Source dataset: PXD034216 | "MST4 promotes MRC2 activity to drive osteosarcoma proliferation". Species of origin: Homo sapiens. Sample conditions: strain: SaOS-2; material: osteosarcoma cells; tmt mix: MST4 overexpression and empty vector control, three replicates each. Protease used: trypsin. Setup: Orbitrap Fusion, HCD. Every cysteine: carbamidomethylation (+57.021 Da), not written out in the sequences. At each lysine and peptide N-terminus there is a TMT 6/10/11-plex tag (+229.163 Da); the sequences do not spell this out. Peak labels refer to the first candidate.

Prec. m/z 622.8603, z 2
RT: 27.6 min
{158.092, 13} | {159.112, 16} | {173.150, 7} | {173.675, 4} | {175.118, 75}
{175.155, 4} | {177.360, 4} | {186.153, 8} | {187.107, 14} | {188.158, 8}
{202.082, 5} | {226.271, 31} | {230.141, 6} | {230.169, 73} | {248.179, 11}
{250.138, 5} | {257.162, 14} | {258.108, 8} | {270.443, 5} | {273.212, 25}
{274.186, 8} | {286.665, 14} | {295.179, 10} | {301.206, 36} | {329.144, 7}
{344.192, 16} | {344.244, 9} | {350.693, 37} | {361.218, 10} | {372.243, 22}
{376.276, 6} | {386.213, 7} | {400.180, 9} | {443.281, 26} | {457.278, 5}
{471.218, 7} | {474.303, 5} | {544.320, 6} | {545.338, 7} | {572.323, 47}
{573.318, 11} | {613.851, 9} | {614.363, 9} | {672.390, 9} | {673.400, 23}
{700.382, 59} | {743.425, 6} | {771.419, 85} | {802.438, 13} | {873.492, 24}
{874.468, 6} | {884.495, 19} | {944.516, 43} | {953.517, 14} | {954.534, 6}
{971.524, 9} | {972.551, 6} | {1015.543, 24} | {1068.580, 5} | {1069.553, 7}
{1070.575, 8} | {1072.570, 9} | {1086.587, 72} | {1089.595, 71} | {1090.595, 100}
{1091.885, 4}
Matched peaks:
- 175.12: y1
- 274.19: y2
- 361.22: y3
- 474.30: y4
- 545.34: y5
- 673.40: y6
- 802.44: y7
- 944.52: y9
- 301.21: b1
- 372.24: b2
- 443.28: b3
- 572.32: b4
- 700.38: b5
- 771.42: b6
- 884.50: b7
- 971.52: b8
- 158.09: y1-NH3
- 257.16: y2-NH3
- 344.19: y3-NH3
- 457.28: y4-NH3
- 953.52: b8-H2O
- 273.21: a1
- 344.24: a2
- 672.39: a5
- 743.43: a6
- 613.85: p-H2O++
- 159.11: internal-SV-CO
- 187.11: internal-SV
- 258.11: internal-EQ
- 329.14: internal-AEQ
- 400.18: internal-AAEQ
- 230.17: whole tag
Suggested sequence: AAAEQAISVR 0.99
Mods: only the fixed ones
Formula: C50[13C]4H94N15[15N]O17
Calculated mass: 1243.7087 Da
Share of listed intensity explained: 57%
Backbone bonds with an ion: 9 of 9
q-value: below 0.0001
Protein match: Exosome complex component 10 (EXOSC10, Q01780)
Location: 759-768
Measured neutral mass: 1243.706 Da